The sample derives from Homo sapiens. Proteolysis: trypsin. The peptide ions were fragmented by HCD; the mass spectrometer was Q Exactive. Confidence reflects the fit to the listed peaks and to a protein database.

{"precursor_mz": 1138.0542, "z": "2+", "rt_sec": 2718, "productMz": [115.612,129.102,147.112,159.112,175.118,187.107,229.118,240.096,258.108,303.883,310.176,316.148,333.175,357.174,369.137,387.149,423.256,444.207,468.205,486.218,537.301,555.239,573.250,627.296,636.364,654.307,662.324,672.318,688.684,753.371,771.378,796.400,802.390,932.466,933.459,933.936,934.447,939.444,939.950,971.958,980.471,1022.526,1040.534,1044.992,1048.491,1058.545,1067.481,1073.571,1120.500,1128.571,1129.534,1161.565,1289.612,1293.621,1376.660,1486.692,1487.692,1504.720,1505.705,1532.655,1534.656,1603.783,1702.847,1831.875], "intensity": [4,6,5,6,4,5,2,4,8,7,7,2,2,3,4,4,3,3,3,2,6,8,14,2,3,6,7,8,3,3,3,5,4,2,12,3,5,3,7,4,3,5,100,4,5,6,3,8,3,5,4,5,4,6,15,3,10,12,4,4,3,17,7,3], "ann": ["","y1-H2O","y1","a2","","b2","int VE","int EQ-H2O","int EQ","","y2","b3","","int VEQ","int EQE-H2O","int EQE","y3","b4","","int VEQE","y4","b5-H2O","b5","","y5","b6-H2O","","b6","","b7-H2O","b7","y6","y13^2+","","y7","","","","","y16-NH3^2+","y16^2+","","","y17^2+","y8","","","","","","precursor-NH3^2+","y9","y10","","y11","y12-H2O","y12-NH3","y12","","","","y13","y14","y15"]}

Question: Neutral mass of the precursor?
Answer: 2274.094 Da, found by subtracting 1.00728 from the m/z and multiplying the difference by 2.

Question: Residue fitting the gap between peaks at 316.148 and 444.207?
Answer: The residue matching the gap of 128.059 is glutamine (Q), residue mass 128.059.

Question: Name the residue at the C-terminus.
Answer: Lysine (K).

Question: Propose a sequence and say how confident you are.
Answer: SVEQEVVQSQLN(deam)HC(cam)VNLYK (secure, 98%)